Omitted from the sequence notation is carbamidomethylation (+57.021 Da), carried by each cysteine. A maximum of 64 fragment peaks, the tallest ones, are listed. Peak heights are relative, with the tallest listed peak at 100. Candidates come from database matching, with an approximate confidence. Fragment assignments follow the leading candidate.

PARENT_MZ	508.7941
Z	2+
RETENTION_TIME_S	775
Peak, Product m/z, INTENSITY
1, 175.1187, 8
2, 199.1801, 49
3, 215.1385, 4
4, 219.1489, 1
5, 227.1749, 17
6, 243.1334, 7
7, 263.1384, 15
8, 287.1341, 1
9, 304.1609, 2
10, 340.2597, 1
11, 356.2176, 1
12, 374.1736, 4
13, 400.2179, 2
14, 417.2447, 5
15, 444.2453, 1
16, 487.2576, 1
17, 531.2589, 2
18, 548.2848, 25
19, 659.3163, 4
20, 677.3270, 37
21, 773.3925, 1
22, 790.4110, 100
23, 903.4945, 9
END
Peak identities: 175.12 (y1 +R), 304.16 (y2 +E), 417.24 (y3 +L), 548.28 (y4 +M), 677.33 (y5 +E), 790.41 (y6 +I), 903.49 (y7 +I), 227.17 (b2 +LI), 340.26 (b3 +I), 287.13 (y2-NH3), 400.22 (y3-NH3), 531.26 (y4-NH3), 659.32 (y5-H2O), 199.18 (a2), 215.14 (int(IE-CO)), 243.13 (int(IE)), 356.22 (int(IIE)), 374.17 (int(IEM)), 487.26 (int(IIEM))
Peptide: LIIEMLER - almost certain
Monoisotopic mass: 1015.5736 Da | Mass error: +0.0 ppm | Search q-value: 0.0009 | Measured neutral mass: 1015.574 Da | Order not fixed by the main ion series: none

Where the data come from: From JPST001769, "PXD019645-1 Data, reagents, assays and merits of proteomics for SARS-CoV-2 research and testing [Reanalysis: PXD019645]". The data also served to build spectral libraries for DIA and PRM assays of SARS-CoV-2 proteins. Digestion protease: trypsin. Tandem mass spectra were obtained on Orbitrap Fusion Lumos.